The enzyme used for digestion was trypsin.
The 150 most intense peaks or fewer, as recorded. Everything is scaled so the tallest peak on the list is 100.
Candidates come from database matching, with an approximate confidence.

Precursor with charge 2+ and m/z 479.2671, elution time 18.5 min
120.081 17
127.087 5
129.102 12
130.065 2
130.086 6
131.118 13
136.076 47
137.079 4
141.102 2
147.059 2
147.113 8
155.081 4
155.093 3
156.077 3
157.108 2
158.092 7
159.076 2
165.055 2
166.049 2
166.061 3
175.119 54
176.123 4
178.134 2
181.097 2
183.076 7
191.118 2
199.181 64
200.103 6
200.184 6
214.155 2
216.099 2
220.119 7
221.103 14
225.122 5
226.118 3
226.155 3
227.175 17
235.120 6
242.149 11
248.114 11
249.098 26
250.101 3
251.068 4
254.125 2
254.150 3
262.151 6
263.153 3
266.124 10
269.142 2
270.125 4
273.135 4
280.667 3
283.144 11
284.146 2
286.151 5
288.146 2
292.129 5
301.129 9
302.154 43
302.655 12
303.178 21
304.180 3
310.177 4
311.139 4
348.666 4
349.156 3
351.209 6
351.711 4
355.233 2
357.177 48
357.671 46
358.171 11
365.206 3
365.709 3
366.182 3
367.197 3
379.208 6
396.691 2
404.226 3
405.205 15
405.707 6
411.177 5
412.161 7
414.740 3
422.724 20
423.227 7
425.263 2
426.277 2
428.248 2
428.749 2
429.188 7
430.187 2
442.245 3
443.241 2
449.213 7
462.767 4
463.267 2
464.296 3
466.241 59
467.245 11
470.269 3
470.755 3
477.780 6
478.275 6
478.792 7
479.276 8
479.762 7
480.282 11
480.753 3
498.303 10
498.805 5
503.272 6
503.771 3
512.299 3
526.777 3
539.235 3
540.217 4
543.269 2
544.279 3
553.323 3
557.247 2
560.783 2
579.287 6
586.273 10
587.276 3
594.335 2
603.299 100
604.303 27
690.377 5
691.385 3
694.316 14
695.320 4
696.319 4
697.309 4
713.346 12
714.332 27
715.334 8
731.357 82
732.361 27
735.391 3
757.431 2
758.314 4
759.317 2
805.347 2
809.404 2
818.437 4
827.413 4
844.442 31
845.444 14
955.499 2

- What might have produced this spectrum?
  ILQHYQR
ID confidence: 0.99

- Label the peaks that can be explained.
  603.299 → y4
731.357 → y5
199.181 → a2
466.241 → y3
175.119 → y1
136.076 → Y immonium
357.671 → y5-NH3^2+
302.154 → y4^2+
844.442 → y6
732.361 → y5 M+1
714.332 → y5-NH3
604.303 → y4 M+1
303.178 → y2
422.724 → y6^2+
227.175 → b2
845.444 → y6 M+1
302.655 → y4^2+ M+1
358.171 → y5-NH3^2+ M+1
467.245 → y3 M+1
242.149 → internal LQ
586.273 → y4-NH3
266.124 → internal QH
301.129 → internal HY
715.334 → y5-NH3 M+1
429.188 → internal QHY
158.092 → y1-NH3
449.213 → y3-NH3
423.227 → y6^2+ M+1
379.208 → internal LQH
200.184 → a2 M+1
292.129 → internal YQ
286.151 → y2-NH3
137.079 → Y immonium M+1
273.135 → internal HY-CO
176.123 → y1 M+1
827.413 → y6-NH3
366.182 → y5^2+
587.276 → y4-NH3 M+1
304.180 → y2 M+1
470.755 → precursor-NH3^2+
557.247 → internal QHYQ
355.233 → b3
214.155 → internal LQ-CO
157.108 → y1-H2O
430.187 → internal QHY M+1

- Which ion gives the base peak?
  The peak at m/z 603.299 is assigned to y4, which represents the last 4 residues (HYQR), charge 1+.